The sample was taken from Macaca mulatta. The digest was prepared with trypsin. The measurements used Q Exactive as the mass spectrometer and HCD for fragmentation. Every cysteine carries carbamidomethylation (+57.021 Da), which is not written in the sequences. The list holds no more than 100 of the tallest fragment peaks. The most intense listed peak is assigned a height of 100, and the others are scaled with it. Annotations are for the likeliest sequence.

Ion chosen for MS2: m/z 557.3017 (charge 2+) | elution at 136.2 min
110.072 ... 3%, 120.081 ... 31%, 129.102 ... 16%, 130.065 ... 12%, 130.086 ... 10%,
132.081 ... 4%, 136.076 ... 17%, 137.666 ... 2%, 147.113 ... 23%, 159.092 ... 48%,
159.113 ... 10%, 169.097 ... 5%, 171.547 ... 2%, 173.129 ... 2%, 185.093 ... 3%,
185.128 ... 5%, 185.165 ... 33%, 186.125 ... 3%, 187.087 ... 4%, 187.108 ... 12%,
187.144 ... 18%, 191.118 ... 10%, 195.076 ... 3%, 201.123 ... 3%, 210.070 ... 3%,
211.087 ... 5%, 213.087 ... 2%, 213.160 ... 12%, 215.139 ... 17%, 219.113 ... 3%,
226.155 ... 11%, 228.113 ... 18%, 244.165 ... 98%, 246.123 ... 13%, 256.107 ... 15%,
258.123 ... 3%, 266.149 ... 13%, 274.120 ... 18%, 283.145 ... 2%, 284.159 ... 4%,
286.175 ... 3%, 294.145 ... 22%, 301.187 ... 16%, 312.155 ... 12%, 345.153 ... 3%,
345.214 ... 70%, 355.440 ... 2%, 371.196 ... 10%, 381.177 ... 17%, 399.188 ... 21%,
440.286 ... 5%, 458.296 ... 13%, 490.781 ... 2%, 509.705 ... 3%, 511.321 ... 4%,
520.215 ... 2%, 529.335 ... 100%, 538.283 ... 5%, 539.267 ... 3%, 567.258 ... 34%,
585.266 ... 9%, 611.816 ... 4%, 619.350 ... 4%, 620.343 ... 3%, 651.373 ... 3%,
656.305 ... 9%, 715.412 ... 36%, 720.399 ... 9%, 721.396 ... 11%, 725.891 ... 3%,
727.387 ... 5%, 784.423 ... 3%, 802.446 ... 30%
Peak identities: 147.113 -> y(1) | 244.165 -> y(2) | 345.214 -> y(3) | 458.296 -> y(4) | 529.335 -> y(5) | 715.412 -> y(6) | 802.446 -> y(7) | 213.087 -> b(2) | 312.155 -> b(3) | 399.188 -> b(4) | 585.266 -> b(5) | 656.305 -> b(6) | 129.102 -> y(1)-H2O | 130.086 -> y(1)-NH3 | 226.155 -> y(2)-H2O | 440.286 -> y(4)-H2O | 511.321 -> y(5)-H2O | 195.076 -> b(2)-H2O | 294.145 -> b(3)-H2O | 381.177 -> b(4)-H2O | 567.258 -> b(5)-H2O | 185.093 -> a(2) | 284.159 -> a(3) | 159.113 -> int VS-CO | 169.097 -> int VS-H2O | 173.129 -> int TV-CO | 185.128 -> int AI | 187.108 -> int VS | 187.144 -> int IT-CO | 201.123 -> int TV | 215.139 -> int IT | 246.123 -> int SW-CO | 256.107 -> int SW-H2O | 258.123 -> int WA | 274.120 -> int SW | 286.175 -> int AIT | 345.153 -> int SWA | 159.092 -> immonium W
Assignment: [Gln->pyro-Glu]-QTVSWAITPK
Match confidence: 0.99
Mods: cyclisation to pyroglutamate on the N-terminus
Elemental formula: C52H80N12O15
Calculated mass: 1112.5866 Da
Intensity explained: 73%
Precursor neutral mass: 1112.589 Da